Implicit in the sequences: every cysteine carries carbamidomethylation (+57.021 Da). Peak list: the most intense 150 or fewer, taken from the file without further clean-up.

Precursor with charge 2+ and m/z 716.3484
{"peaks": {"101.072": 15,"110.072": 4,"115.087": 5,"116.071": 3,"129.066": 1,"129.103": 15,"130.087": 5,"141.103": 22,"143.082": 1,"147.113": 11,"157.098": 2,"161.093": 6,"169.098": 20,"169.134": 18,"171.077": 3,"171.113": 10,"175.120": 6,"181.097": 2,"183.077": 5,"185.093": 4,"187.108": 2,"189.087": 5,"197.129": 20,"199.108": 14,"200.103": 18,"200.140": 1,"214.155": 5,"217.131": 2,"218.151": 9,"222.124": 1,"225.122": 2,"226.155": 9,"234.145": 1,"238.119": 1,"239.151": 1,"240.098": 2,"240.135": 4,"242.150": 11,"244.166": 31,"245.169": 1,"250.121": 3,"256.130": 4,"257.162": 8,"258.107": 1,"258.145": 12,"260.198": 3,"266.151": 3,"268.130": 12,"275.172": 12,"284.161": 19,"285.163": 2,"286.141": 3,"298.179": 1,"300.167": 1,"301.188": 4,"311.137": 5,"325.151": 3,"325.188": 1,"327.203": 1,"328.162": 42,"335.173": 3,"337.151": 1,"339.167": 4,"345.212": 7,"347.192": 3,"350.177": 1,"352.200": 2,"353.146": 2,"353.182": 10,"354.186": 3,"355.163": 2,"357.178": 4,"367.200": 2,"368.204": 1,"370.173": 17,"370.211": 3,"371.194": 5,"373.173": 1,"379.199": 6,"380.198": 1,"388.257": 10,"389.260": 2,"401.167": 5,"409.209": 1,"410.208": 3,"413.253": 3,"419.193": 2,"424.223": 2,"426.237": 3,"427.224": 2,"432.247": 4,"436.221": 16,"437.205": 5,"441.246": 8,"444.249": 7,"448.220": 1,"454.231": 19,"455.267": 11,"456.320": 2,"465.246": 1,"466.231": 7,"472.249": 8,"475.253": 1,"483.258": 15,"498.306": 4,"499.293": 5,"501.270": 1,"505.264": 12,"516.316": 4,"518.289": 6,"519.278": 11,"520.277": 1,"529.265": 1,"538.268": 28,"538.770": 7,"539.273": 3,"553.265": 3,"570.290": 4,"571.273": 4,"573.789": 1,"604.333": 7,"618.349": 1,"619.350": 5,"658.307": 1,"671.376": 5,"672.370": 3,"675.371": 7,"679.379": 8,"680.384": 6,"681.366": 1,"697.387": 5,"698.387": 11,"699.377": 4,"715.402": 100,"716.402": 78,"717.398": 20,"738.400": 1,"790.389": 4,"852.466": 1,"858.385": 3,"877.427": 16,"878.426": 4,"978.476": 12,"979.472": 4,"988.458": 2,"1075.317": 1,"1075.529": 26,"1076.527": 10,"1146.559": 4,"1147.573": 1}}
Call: TSPAPTSDAVSAEAK
Confidence in the match: 0.99
Mods: none; Mass error: -4.6 ppm; Explained intensity: 28%; Backbone bonds with an ion: 12 of 14; Source protein: HTH La-type RNA-binding domain-containing protein (NCU02720, Q7SGC9); Residues: 175-189; Order not shown by the fragments: T1-S2, S11-A12
Marked peaks: y(1)-H2O (129.103), y(1)-NH3 (130.087), y(1) (147.113), a(2) (161.093), b(2)-H2O (171.077), b(2) (189.087), y(2)-H2O (200.140), y(2) (218.151), internal SPA-H2O (238.119), internal SPA (256.130), a(3) (258.145), internal PAP (266.151), b(3)-H2O (268.130), b(3) (286.141), b(4)-H2O (339.167), y(3) (347.192), internal SPAP (353.182), internal SPAP isotope (354.186), b(4) (357.178), internal PAPT (367.200), internal SDAV (373.173), internal PTSD (401.167), a(5) (426.237), b(5)-H2O (436.221), b(5) (454.231), y(5) (505.264), y(11)-H2O++ (529.265), y(11)++ (538.268), y(11)++ isotope (538.770), y(11)++ 2nd isotope (539.273), internal PTSDAV (571.273), y(12)++ (573.789), y(6) (604.333), y(7) (675.371), y(8) (790.389), y(9) (877.427), y(9) isotope (878.426), y(10) (978.476), y(10) isotope (979.472), y(11) (1075.529), y(11) isotope (1076.527), y(12) (1146.559)

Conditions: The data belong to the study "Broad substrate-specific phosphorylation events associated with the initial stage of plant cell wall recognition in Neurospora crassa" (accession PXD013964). The sample material stems from Neurospora crassa. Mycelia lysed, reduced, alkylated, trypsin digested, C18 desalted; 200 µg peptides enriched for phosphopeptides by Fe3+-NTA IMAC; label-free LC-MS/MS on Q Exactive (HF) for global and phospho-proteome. Sample details: strain: FGSC 2489; genotype: wild type; medium: Vogel's salts, pre-grown on 2% sucrose; treatment: D-xylose; dose: 2 mM; time: 2 minute. The proteins underwent trypsin digestion.